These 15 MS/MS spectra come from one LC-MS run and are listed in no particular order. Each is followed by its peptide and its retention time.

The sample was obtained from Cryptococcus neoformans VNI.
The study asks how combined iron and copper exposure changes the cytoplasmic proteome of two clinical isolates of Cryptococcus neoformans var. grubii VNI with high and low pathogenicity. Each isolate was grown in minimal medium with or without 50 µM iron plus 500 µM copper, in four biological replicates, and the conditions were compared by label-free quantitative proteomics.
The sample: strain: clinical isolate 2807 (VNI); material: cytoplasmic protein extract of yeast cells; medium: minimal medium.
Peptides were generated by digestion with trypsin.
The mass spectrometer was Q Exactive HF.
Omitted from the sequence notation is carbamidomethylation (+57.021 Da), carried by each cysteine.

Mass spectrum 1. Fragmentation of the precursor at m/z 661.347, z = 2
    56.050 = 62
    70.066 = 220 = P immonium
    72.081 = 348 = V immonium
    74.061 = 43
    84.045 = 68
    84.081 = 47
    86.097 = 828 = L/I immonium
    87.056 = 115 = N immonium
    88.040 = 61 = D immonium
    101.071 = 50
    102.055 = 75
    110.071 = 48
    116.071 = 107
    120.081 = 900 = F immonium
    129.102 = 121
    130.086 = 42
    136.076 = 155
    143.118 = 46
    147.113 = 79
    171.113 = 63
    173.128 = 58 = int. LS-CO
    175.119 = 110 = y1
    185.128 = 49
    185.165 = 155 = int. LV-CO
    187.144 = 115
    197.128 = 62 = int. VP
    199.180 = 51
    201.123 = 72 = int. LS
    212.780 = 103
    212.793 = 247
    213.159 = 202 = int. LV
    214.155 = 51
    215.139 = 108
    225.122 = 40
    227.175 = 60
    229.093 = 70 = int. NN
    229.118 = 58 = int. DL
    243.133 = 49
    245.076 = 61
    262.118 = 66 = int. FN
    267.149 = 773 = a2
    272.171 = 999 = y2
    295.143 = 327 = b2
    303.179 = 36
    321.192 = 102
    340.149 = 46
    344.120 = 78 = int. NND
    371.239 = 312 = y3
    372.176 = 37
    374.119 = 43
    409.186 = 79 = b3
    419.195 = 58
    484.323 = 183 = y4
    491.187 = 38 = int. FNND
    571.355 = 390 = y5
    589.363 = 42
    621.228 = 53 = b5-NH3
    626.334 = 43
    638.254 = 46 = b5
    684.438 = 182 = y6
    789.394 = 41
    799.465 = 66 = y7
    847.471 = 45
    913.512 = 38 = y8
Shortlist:
1. FFNNDLSLVPR	very strong
Recorded at 96.7 min

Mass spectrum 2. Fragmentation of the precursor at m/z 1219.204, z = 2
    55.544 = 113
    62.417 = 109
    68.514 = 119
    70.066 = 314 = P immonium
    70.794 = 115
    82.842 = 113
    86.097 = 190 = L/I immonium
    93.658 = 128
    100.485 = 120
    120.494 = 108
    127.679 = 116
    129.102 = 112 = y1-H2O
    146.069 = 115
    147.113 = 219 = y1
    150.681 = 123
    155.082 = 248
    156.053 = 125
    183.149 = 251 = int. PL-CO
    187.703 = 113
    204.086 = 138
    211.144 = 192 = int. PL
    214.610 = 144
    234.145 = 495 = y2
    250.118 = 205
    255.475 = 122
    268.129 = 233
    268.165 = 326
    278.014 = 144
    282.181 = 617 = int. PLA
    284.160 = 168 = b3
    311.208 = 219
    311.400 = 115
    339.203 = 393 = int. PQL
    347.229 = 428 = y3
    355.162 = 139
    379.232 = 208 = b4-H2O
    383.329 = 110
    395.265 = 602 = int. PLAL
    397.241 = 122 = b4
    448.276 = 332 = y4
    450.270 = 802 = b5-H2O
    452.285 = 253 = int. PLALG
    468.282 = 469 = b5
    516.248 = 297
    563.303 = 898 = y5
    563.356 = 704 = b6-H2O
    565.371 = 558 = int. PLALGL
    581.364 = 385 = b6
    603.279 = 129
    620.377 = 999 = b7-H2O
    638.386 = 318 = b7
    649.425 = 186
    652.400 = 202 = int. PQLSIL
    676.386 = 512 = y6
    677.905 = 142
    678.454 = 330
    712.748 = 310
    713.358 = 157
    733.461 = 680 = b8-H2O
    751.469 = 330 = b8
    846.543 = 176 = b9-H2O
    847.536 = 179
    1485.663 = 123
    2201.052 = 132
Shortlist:
1. SVPLALGLISASNPQLSILDTLSK	very strong
Recorded at 157.2 min

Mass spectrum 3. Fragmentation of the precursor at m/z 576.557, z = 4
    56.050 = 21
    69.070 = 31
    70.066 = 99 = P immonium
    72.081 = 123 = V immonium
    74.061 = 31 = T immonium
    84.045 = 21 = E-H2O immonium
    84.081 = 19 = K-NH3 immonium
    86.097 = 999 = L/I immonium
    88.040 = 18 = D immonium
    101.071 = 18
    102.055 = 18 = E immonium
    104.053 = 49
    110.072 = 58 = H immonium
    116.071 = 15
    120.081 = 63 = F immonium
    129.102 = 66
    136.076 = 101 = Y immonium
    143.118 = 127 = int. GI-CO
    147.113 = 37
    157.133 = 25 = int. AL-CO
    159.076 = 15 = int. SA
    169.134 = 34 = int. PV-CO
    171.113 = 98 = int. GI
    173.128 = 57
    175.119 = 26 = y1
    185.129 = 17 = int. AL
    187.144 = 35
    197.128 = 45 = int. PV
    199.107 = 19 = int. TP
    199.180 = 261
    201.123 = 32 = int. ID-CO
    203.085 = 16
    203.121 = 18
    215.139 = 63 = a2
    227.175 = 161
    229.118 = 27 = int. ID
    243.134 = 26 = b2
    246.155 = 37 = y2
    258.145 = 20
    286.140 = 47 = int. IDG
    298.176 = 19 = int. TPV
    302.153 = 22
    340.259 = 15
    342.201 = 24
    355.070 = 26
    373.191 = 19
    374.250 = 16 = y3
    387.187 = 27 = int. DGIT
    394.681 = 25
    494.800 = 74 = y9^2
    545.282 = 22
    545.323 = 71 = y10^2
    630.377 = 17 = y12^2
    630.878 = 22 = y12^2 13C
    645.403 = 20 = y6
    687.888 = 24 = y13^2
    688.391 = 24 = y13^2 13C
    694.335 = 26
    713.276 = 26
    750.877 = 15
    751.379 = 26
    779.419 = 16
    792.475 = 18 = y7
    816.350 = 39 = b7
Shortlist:
1. LEHGDTYIDGITPVFSALKAR	very strong
Recorded at 97.6 min

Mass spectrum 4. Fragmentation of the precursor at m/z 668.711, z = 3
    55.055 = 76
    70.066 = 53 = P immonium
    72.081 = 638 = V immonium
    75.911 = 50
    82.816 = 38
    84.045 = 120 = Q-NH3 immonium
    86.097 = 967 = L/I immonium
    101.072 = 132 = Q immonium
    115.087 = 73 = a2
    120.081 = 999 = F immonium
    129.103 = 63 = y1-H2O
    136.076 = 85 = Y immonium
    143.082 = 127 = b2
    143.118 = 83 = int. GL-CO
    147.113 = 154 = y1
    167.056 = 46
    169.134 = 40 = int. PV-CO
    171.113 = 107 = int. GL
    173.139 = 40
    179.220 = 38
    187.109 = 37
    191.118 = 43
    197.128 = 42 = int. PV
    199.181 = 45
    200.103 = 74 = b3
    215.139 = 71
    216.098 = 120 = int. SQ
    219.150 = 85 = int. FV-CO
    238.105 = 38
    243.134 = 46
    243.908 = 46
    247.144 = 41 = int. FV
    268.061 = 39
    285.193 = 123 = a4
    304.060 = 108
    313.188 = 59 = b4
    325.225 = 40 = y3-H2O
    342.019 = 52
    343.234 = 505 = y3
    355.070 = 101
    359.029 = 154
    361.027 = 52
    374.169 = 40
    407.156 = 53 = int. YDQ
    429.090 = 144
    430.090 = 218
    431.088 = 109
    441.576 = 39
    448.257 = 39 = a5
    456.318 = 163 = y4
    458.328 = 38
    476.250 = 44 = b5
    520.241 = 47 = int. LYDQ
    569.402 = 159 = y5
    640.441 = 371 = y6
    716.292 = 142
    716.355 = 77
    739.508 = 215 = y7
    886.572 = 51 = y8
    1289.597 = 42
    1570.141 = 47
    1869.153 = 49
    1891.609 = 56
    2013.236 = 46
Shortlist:
1. AAGLYDQISQAFVALLPVK	very strong
Recorded at 181.7 min

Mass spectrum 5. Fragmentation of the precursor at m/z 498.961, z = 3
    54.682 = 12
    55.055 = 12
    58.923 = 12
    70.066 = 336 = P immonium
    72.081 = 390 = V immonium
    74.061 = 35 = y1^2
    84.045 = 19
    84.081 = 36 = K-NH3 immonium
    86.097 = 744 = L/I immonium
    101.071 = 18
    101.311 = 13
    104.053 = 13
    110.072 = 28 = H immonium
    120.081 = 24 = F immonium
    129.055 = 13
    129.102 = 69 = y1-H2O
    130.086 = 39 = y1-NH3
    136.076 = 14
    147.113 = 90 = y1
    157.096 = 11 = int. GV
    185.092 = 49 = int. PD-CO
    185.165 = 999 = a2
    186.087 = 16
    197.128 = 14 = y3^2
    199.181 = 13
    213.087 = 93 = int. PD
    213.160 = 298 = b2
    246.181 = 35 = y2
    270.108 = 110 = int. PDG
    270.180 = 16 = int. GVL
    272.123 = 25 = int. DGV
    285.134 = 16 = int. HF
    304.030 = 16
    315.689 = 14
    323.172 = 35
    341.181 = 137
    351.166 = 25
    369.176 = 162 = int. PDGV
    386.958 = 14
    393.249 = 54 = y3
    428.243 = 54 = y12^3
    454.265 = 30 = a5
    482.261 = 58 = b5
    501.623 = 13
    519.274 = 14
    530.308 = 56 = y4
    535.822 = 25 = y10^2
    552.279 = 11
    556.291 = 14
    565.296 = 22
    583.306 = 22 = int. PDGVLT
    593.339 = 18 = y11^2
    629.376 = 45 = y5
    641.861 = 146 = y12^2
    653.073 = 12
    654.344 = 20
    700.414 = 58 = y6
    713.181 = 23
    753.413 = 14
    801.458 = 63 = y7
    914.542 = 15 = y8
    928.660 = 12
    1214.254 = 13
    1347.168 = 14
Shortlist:
1. VIPDGVLTAVHFVK	very strong
Recorded at 124.3 min

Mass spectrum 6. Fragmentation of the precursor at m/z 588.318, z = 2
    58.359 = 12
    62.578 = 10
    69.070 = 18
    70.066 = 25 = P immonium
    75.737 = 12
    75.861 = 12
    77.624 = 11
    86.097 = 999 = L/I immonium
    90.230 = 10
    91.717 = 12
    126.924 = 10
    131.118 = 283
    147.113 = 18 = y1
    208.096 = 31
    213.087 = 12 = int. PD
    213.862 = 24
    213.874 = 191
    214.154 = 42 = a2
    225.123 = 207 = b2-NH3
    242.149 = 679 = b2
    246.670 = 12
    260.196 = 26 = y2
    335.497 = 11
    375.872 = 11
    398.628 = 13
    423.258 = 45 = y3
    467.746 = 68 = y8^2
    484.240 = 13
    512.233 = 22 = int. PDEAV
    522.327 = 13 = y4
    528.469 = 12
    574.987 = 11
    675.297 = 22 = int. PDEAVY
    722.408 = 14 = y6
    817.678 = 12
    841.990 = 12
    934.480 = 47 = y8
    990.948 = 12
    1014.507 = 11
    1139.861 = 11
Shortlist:
1. IQPDEAVYLK	very strong
Recorded at 61.6 min

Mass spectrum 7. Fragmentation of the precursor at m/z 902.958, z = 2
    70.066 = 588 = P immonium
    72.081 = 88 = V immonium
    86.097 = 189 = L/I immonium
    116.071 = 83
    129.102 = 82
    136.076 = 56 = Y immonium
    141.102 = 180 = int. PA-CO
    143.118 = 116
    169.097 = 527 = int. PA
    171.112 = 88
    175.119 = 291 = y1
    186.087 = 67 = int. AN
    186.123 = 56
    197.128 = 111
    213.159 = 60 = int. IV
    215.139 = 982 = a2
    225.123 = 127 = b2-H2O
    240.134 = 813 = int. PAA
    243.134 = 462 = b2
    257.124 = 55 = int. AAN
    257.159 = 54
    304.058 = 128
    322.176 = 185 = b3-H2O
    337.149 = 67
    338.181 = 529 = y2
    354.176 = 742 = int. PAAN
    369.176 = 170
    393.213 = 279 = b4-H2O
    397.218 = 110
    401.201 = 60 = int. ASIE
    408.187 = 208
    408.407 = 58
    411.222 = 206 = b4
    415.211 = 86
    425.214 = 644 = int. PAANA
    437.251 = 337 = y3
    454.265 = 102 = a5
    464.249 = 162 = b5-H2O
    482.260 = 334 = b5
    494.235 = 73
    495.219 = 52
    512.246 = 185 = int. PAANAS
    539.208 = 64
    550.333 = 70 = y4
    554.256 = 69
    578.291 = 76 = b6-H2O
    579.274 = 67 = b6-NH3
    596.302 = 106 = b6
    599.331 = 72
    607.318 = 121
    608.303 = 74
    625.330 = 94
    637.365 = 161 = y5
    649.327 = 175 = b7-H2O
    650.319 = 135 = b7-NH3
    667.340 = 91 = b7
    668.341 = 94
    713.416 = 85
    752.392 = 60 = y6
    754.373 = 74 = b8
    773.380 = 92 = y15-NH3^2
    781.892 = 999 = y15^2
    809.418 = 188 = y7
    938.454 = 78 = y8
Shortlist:
1. EIPAANASIEGDSIVYR	very strong
Recorded at 81.7 min

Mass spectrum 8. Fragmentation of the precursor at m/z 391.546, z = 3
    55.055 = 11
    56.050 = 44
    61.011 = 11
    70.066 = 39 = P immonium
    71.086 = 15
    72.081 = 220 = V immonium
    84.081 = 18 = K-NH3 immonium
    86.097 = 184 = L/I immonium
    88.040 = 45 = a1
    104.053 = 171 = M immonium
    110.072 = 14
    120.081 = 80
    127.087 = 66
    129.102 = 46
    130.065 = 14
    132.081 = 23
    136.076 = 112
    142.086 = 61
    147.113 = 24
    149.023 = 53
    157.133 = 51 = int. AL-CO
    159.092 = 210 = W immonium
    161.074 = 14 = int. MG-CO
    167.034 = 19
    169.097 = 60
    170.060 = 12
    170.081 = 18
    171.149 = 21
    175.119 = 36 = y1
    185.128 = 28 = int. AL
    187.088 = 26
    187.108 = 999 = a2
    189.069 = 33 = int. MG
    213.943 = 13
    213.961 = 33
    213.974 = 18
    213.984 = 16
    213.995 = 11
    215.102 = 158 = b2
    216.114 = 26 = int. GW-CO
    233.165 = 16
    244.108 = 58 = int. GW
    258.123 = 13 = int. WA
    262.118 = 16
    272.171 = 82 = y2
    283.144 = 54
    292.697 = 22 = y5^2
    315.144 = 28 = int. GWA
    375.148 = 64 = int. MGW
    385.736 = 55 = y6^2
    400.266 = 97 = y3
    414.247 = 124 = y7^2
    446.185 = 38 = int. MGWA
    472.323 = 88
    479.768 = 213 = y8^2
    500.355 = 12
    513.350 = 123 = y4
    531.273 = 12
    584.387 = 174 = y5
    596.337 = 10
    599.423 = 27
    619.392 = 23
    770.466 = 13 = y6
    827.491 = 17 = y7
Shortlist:
1. DVMGWALKPR	very strong
Recorded at 75.2 min

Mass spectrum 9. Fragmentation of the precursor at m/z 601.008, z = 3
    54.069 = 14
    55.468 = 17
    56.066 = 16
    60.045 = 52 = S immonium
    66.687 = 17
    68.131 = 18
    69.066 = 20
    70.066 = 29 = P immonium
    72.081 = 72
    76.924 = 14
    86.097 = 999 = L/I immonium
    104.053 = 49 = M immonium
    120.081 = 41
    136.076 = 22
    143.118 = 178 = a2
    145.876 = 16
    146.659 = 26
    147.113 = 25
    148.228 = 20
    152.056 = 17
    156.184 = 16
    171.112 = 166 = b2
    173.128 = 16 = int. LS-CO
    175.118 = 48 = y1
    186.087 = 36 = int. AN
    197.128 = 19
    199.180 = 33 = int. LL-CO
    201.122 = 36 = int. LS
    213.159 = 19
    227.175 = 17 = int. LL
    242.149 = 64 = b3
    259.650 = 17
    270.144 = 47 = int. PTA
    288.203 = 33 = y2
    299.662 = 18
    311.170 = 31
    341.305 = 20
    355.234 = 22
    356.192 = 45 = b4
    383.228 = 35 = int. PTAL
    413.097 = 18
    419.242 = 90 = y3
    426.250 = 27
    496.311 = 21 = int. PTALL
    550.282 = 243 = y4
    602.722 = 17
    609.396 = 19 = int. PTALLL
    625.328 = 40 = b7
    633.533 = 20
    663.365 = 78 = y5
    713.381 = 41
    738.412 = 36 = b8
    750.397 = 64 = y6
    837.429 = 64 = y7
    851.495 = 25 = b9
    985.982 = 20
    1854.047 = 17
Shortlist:
1. GLANPTALLLSSLMMLR	very strong
Recorded at 188.6 min

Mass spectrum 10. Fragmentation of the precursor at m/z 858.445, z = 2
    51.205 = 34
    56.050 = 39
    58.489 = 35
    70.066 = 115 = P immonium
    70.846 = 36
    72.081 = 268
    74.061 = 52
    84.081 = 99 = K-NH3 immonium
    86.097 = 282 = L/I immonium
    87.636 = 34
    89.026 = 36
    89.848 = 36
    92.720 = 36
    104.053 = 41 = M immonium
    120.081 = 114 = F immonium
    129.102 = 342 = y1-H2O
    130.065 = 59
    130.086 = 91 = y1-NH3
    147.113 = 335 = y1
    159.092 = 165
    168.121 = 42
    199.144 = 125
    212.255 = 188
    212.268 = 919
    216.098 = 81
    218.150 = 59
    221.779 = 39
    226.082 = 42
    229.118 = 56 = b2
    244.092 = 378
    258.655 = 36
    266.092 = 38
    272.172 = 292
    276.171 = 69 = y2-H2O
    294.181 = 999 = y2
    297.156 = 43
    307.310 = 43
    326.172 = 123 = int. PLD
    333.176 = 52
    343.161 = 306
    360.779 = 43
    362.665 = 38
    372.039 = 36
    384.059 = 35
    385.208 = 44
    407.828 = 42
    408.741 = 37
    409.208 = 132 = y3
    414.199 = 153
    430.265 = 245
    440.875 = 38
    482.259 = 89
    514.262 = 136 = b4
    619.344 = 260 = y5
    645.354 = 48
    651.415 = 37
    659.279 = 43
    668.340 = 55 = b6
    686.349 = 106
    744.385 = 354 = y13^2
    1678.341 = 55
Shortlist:
1. IDERPGLNMAPLDFK	very strong
Recorded at 85.8 min

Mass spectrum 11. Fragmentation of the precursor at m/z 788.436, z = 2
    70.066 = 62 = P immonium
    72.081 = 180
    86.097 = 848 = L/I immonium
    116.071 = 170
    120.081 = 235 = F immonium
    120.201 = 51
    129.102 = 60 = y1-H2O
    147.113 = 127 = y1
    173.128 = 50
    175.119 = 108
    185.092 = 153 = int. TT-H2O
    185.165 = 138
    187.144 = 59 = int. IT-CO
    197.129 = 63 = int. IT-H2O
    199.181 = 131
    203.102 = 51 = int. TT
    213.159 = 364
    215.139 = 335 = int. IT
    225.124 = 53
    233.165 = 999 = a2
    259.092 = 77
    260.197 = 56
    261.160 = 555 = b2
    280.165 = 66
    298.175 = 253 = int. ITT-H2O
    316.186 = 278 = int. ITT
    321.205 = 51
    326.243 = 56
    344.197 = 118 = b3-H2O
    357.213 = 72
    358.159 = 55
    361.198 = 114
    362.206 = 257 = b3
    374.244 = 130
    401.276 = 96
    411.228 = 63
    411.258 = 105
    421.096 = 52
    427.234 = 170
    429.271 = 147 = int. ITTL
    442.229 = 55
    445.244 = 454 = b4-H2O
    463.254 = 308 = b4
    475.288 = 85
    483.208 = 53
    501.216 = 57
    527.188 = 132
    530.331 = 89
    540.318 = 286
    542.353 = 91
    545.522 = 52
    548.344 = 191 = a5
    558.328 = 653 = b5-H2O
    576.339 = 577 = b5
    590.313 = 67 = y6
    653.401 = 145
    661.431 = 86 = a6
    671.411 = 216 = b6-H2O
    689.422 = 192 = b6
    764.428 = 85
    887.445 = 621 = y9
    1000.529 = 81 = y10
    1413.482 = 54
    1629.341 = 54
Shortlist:
1. FITTLIPAEGSGLEK	very strong
Recorded at 95.7 min

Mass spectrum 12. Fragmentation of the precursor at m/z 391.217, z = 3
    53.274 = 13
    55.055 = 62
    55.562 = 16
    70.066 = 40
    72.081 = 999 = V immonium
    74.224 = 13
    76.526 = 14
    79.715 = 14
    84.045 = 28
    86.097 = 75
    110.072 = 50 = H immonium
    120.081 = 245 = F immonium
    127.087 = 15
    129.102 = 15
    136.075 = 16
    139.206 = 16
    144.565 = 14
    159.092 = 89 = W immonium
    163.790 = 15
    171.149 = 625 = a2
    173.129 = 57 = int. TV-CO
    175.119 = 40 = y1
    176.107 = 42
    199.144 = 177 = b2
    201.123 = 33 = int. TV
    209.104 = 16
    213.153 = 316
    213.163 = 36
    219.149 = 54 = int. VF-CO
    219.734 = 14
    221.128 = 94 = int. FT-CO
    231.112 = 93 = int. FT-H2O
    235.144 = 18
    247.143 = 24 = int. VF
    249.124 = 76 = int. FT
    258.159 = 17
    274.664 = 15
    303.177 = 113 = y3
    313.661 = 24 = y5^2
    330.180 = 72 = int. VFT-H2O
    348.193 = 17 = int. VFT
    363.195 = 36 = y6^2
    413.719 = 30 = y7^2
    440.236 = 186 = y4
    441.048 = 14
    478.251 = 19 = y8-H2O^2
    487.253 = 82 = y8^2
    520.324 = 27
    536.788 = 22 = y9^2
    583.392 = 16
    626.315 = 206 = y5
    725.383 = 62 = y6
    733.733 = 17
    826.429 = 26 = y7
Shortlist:
1. VVFTVWHGAR	very strong
Recorded at 60.9 min

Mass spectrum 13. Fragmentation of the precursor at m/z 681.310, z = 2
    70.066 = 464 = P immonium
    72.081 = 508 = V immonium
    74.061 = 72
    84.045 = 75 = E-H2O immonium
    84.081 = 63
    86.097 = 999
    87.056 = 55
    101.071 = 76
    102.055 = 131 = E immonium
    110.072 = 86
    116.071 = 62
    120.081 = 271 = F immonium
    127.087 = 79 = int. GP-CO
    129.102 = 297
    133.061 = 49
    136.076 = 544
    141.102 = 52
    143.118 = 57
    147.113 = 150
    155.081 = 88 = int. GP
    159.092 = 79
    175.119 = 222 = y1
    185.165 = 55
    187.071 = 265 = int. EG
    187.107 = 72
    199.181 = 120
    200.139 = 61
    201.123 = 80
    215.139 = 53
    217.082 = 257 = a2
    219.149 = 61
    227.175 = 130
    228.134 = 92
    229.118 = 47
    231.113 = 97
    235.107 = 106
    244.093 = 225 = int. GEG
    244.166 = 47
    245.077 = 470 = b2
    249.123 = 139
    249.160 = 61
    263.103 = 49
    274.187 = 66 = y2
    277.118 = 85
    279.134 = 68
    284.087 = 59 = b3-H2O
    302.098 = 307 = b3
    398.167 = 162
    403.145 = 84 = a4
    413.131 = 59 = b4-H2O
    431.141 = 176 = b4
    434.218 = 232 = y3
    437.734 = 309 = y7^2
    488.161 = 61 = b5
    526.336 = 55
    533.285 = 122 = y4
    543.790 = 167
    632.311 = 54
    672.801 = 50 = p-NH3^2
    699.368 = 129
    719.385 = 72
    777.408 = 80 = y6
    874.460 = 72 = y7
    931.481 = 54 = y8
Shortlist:
1. DEGEGPPFVCVR	very strong
Recorded at 76.4 min

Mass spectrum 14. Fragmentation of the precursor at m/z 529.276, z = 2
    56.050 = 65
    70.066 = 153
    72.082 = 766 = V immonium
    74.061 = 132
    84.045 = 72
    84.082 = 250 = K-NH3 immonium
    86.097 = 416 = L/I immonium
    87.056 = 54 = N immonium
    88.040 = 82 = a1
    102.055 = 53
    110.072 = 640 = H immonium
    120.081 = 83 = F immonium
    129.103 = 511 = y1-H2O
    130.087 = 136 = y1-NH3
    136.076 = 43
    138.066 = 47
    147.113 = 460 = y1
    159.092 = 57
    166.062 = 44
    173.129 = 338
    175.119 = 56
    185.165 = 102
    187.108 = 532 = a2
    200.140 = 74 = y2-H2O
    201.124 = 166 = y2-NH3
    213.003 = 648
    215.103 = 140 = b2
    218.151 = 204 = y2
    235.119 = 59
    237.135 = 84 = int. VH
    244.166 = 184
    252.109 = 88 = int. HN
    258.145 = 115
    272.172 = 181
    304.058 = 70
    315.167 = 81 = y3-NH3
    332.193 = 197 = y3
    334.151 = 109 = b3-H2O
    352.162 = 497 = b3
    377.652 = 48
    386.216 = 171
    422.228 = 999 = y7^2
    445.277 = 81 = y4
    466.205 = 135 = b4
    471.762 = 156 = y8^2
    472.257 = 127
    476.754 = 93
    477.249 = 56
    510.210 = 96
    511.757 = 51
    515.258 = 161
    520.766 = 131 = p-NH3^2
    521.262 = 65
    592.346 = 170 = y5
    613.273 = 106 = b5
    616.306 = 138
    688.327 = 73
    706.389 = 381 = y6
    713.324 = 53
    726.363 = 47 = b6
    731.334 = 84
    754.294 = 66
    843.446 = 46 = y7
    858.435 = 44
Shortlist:
1. DVHNFLNAK	very strong
Recorded at 44.7 min

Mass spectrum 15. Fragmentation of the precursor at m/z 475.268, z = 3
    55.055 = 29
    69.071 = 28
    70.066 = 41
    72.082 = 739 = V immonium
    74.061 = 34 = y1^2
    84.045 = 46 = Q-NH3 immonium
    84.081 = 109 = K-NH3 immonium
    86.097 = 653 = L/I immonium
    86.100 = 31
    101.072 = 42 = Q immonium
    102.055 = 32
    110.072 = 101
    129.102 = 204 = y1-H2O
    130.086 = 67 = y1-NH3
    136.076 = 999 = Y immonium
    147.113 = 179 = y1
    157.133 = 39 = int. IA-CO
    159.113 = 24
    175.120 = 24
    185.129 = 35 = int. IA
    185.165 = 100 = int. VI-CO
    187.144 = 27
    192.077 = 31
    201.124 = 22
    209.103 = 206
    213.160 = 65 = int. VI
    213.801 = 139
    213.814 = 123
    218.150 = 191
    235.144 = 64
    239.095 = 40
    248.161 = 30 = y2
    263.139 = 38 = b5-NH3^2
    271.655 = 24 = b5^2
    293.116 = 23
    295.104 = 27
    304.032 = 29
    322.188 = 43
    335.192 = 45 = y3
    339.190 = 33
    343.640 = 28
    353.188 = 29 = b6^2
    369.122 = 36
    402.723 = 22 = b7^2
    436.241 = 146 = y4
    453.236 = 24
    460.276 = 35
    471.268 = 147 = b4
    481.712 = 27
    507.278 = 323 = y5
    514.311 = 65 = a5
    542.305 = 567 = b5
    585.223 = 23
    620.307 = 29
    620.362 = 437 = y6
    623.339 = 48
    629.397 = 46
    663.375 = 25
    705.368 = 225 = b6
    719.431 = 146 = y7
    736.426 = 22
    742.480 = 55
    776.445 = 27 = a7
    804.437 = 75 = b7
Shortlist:
1. RVSQAYVIATSTK	very strong
Recorded at 38.2 min